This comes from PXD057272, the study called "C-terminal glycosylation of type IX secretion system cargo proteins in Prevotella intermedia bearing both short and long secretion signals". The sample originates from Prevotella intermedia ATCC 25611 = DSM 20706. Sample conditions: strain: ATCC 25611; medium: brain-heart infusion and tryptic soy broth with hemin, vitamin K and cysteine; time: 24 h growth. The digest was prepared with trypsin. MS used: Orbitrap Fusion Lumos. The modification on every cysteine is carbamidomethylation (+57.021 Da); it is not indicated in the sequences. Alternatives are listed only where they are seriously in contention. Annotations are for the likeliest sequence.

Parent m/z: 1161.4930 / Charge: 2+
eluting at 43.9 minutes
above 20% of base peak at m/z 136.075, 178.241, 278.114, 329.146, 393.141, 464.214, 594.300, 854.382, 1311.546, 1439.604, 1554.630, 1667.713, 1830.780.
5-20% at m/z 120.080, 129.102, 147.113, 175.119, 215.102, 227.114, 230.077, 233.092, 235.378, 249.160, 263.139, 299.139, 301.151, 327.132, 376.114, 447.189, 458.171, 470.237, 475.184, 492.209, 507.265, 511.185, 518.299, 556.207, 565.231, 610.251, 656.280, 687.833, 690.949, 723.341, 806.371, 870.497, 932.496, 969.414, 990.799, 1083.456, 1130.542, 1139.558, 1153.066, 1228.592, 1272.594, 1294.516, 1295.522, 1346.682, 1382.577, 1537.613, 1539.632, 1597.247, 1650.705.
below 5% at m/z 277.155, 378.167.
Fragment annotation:
120.080: imm(F)
136.075: imm(Y)
175.119: y1
215.102: internal-DV
230.077: internal-ND
249.160: internal-YI-CO
263.139: internal-VY
277.155: internal-YI
278.114: b2
329.146: internal-NDV
376.114: b3-NH3
378.167: internal-DVY
393.141: b3
458.171: internal-PMND
464.214: a4
475.184: b4-NH3
492.209: b4
507.265: y4
594.300: y5
656.280: y11 2+
723.341: y6
854.382: y7
969.414: y8
1083.456: y9
1294.516: y11-NH3
1295.522: y11-NH3 isotope
1311.546: y11
1382.577: y12
1439.604: y13
1537.613: y14-NH3
1554.630: y14
1667.713: y15
1830.780: y16
Top candidate: YNDVYIN(+0.98)GAPMNDMESGQFR - 0.99
Molecular formula: C99H144N26O35S2 | Monoisotopic mass: 2320.9729 Da | Error: -0.6 ppm | Intensity explained: 76% | Backbone bonds with an ion: 15 of 19 | Residues whose order the peaks leave open: Y1-N2, P10-M11, G17-F19